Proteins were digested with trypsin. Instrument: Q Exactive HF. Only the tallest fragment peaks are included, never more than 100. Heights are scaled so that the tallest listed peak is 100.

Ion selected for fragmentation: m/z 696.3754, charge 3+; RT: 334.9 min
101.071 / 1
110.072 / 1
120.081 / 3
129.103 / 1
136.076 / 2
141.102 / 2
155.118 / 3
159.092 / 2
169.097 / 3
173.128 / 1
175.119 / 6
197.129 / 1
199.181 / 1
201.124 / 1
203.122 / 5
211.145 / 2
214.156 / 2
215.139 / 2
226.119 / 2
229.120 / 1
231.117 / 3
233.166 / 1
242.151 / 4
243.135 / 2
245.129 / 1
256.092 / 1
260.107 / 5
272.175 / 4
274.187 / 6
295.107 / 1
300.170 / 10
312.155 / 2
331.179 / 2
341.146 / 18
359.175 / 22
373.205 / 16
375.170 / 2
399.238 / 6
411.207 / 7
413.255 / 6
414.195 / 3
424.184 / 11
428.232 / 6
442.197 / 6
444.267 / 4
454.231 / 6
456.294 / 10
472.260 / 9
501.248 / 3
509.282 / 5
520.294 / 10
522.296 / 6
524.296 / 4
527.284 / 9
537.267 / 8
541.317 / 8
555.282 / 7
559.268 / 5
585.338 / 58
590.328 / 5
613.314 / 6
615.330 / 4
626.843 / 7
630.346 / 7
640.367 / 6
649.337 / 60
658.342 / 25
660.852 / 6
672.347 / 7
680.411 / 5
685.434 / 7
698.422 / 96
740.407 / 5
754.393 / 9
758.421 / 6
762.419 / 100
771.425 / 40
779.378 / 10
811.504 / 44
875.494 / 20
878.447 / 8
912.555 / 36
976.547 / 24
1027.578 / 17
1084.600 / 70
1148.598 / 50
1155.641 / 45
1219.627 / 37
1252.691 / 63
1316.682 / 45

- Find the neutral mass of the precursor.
  2086.104 Da, found by subtracting 1.00728 from the m/z and multiplying the difference by 3.

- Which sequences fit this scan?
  {"VMQLWLPAGDTLLEM(+15.99)VVR": 0.99}

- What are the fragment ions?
  762.419 [y6], 698.422 [y6-CH4SO], 1084.600 [y10-CH4SO], 1252.691 [y12-CH4SO], 649.337 [y5], 585.338 [y5-CH4SO], 1148.598 [y10], 1155.641 [y11-CH4SO], 1316.682 [y12], 811.504 [y7-CH4SO], 771.425 [b6], 1219.627 [y11], 912.555 [y8-CH4SO], 658.342 [b5], 976.547 [y8], 359.175 [b3], 875.494 [y7], 341.146 [PAGD internal], 1027.578 [y9-CH4SO], 373.205 [y6-NH3++], 456.294 [y4-CH4SO], 300.170 [LW internal], 520.294 [y4], 472.260 [b4], 754.393 [b6-NH3], 541.317 [QLWL internal], 555.282 [PAGDTL internal], 630.346 [a5], 428.232 [QLW internal], 274.187 [y2], 175.119 [y1], 442.197 [PAGDT internal], 413.255 [LWL internal], 203.122 [a2], 260.107 [MQ internal], 559.268 [MQLW internal], 272.175 [LW-CO internal], 242.151 [QL internal], 444.267 [a4], 169.097 [PA internal], 231.117 [b2], 159.092 [immonium W], 226.119 [PAG internal], 141.102 [PA-CO internal], 214.156 [QL-CO internal], 211.145 [LP internal], 215.139 [TL internal], 243.135 [LE internal], 331.179 [a3], 101.071 [immonium Q], 197.129 [TL-H2O internal]

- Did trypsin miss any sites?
  No.

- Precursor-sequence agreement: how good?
  Compared with the calculated m/z (696.3724), the error amounts to +4.2 ppm.

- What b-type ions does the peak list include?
  b2, b3, b4, b5 and b6.

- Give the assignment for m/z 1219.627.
  At m/z 1219.627 the ion is y11, which denotes the last 11 residues (AGDTLLEMVVR), charge 1+.